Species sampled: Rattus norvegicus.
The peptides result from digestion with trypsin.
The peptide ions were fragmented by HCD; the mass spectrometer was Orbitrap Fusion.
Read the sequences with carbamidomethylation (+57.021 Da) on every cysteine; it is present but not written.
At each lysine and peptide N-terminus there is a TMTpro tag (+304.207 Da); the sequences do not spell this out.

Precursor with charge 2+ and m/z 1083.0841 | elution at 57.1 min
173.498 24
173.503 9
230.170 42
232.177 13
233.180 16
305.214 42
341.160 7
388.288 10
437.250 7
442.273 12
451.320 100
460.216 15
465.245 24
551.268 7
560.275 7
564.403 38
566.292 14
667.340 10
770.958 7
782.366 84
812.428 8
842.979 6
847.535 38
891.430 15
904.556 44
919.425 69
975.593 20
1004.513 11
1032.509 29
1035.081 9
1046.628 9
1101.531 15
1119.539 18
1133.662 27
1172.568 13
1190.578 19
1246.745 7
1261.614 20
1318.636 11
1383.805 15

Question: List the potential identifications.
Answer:
1. CTTDHISAAGPWLK - 99%

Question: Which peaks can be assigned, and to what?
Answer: 451.320 y1 | 564.403 y2 | 847.535 y4 | 904.556 y5 | 975.593 y6 | 1046.628 y7 | 1133.662 y8 | 1246.745 y9 | 1383.805 y10 | 465.245 b1 | 566.292 b2 | 667.340 b3 | 782.366 b4 | 919.425 b5 | 1032.509 b6 | 1119.539 b7 | 560.275 b7++ | 1190.578 b8 | 1261.614 b9 | 1318.636 b10 | 1101.531 b7-H2O | 551.268 b7-H2O++ | 1172.568 b8-H2O | 437.250 a1 | 891.430 a5 | 1004.513 a6 | 341.160 internal GPW | 305.214 tag ion

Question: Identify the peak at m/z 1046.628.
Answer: Assignment for m/z 1046.628: y7, i.e. the last 7 residues (AAGPWLK), charge 1+.

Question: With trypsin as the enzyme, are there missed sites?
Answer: Missed sites: 0.

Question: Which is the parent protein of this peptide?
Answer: Aconitate hydratase, mitochondrial (Aco2, Q9ER34), residues 592 to 605.

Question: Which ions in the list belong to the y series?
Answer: y1, y2, y4, y5, y6, y7, y8, y9 and y10.